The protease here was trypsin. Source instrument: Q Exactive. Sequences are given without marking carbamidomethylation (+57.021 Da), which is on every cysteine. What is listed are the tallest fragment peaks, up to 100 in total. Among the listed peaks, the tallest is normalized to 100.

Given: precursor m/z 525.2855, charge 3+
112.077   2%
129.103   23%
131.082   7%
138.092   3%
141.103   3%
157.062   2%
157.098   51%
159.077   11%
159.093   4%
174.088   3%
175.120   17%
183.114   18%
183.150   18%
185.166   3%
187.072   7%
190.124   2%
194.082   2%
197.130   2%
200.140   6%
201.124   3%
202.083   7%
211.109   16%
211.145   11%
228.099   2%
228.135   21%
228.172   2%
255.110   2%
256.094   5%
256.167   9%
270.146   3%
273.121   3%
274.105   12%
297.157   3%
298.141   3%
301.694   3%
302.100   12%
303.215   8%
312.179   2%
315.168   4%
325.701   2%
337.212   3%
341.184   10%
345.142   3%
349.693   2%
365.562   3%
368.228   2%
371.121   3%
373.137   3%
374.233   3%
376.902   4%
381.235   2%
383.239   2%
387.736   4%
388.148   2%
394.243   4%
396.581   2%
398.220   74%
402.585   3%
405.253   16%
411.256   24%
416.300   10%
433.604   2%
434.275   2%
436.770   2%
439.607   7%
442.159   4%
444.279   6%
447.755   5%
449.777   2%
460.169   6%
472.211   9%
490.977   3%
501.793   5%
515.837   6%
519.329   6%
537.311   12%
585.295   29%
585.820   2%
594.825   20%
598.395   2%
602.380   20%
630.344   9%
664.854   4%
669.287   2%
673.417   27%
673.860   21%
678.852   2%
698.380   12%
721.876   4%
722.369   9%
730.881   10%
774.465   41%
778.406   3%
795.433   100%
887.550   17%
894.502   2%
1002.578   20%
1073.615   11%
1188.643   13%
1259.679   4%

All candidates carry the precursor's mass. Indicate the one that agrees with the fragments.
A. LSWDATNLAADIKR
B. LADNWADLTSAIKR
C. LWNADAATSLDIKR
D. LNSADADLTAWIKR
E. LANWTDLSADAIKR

D
Matched fragment ions of the b and y series: 5 for A, 4 for B, 4 for C, 23 for D and 4 for E.

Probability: 99%
Explained peaks: 159.093 [Imm-W]; 175.120 [y1+]; 200.140 [a2+]; 211.109 [b2-NH3+]; 228.135 [b2+]; 255.110 [internal-NSA-H2O]; 256.094 [internal-SAD-H2O]; 273.121 [internal-NSA]; 274.105 [internal-SAD]; 297.157 [b3-H2O+]; 298.141 [b3-NH3+]; 301.694 [y4++]; 302.100 [internal-DAD]; 303.215 [y2+]; 315.168 [b3+]; 337.212 [y5++]; 345.142 [internal-SADA]; 373.137 [internal-ADAD]; 387.736 [y6++]; 388.148 [internal-NSAD]; 416.300 [y3+]; 444.279 [y7++]; 501.793 [y8++]; 537.311 [y9++]; 585.820 [y10-H2O++]; 594.825 [y10++]; 602.380 [y4+]; 630.344 [y11++]; 664.854 [y12-H2O++]; 669.287 [b7-H2O+]; 673.417 [y5+]; 673.860 [y12++]; 721.876 [y13-H2O++]; 722.369 [y13-NH3++]; 730.881 [y13++]; 774.465 [y6+]; 887.550 [y7+]; 1002.578 [y8+]; 1073.615 [y9+]; 1188.643 [y10+]; 1259.679 [y11+]